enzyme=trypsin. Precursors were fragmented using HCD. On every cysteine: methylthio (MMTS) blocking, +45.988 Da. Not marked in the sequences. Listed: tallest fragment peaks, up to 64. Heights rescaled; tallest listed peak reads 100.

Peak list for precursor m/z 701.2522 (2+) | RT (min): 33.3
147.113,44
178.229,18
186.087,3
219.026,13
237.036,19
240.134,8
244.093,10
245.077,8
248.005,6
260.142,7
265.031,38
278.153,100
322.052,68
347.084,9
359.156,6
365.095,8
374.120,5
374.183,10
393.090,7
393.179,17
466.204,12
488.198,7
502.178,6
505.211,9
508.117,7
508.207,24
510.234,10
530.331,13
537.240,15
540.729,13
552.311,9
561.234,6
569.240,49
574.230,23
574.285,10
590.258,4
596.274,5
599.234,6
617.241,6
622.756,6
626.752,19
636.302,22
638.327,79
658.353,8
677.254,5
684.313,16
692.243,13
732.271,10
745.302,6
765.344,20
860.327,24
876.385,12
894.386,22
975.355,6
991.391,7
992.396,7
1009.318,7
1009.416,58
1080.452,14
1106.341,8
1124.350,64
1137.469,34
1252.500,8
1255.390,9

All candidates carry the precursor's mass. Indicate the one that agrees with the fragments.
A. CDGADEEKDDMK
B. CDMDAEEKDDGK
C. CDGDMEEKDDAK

Choice A (CDGADEEKDDMK). Matching b and y ions: 22 for A, 7 for B and 10 for C.

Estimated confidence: high, 99%
Assignments: y1 147.113; a2 237.036; internal DGA 244.093; internal DE 245.077; y2-H2O 260.142; b2 265.031; y2 278.153; b3 322.052; internal KDD 359.156; a4 365.095; internal DEE 374.120; b4 393.090; y3 393.179; internal EKDD 488.198; y8 2+ 505.211; b5 508.117; y4 508.207; y9 2+ 540.729; y10 2+ 569.240; y11 2+ 626.752; y5 636.302; p-H2O 2+ 692.243; y6 765.344; y7 894.386; y8-NH3 992.396; b9 1009.318; y8 1009.416; y9 1080.452; b10-H2O 1106.341; b10 1124.350; y10 1137.469; y11 1252.500; b11 1255.390